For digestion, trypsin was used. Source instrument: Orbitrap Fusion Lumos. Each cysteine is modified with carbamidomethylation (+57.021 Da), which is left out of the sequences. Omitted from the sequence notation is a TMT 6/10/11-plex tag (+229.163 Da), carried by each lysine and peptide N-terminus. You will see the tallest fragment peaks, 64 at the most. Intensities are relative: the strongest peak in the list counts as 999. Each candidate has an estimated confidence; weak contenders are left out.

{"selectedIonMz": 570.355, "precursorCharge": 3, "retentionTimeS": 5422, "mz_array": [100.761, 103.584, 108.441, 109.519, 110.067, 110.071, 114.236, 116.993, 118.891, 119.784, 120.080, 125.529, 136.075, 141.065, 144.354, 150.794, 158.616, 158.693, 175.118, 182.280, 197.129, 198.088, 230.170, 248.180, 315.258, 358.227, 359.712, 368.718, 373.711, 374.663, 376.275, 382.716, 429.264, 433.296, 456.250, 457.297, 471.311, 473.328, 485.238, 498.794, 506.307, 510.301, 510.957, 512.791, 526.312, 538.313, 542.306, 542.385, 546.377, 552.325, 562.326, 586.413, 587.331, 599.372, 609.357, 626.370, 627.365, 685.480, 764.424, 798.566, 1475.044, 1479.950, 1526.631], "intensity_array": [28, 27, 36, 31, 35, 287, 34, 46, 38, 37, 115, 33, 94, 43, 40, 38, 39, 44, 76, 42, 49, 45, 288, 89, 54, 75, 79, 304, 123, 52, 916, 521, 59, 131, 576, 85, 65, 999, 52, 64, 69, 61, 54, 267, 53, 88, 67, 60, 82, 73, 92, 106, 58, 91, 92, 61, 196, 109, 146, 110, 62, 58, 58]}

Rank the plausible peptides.
QAPTHFLVIPK
How sure: 0.99

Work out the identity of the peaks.
473.328 is y2 | 376.275 is y1 | 456.250 is b6^2 | 382.716 is b5^2 | 230.170 is cleaved tag | 110.071 is imm. H | 512.791 is b7^2 | 627.365 is b4 | 764.424 is b5 | 373.711 is b5-H2O^2 | 120.080 is imm. F | 798.566 is y5 | 685.480 is y4 | 586.413 is y3 | 562.326 is b8^2 | 609.357 is b4-H2O | 599.372 is a4 | 358.227 is b1 | 429.264 is b2

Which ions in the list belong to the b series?
b1, b2, b4, b5, b6, b7 and b8.